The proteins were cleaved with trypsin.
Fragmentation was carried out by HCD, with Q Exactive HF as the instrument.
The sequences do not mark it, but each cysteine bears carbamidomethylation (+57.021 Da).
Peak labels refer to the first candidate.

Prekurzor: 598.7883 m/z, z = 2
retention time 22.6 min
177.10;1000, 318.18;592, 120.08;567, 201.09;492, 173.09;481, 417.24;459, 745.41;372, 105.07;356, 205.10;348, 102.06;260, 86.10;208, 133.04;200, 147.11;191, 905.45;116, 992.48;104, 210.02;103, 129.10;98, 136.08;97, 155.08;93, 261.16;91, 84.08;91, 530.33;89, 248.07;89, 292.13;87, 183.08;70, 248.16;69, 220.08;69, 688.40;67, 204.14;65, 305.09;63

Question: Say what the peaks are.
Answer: 84.08 is immonium K-NH3, 86.10 is immonium L/I, 120.08 is immonium F, 129.10 is y1-H2O, 133.04 is immonium C(cam), 147.11 is y1, 177.10 is a2, 204.14 is y2, 205.10 is b2, 220.08 is int(SC-CO), 248.07 is int(SC), 261.16 is y3, 292.13 is b3, 305.09 is int(SCG), 318.18 is y4, 417.24 is y5, 530.33 is y6, 688.40 is y8, 745.41 is y9, 905.45 is y10, 992.48 is y11

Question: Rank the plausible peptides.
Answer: GFSCGSAIVGGGK
Confidence: 0.99